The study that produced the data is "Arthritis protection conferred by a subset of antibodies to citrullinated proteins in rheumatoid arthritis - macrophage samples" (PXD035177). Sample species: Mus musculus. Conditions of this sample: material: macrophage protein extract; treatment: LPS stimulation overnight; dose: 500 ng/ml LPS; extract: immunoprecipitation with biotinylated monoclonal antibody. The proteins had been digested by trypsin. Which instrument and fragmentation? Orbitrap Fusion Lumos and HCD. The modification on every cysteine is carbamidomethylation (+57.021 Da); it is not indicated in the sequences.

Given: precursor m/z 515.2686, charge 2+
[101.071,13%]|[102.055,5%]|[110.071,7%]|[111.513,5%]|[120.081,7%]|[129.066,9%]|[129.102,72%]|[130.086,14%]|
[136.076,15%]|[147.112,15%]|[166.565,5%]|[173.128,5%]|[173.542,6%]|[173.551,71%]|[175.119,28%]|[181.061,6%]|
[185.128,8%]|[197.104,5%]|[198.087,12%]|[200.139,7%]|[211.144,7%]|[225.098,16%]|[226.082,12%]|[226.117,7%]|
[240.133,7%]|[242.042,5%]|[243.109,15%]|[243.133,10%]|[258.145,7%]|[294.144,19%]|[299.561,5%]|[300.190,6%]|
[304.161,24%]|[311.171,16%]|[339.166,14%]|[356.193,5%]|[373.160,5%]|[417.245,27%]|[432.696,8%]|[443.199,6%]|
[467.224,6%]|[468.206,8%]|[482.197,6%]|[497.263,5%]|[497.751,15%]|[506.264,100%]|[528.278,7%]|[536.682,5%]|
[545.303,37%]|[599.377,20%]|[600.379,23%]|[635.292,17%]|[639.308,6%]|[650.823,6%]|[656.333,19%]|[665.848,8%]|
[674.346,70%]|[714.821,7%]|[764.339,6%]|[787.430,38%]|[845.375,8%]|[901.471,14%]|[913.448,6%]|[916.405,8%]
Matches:
#1 QNIEQLER - 99%
Mods: none
Chemical formula: C42H72N14O16
Precursor error: -2.4 ppm
Protein: Proline-serine-threonine phosphatase-interacting protein 1 (Pstpip1, P97814)
Location: 193-200
Taxon: Mus musculus
Order not fixed by the main ion series: none
Fragment matches:
175.12: y1+ +R
304.16: y2+ +E
417.25: y3+ +L
545.30: y4+ +Q
674.35: y5+ +E
787.43: y6+ +I
901.47: y7+ +N
243.11: b2+ +QN
356.19: b3+ +I
528.28: y4-NH3+
656.33: y5-H2O+
225.10: b2-H2O+
226.08: b2-NH3+
339.17: b3-NH3+
467.22: b4-H2O+
468.21: b4-NH3+
101.07: a1+
506.26: precursor-H2O++
243.13: internal IE
102.06: imm. E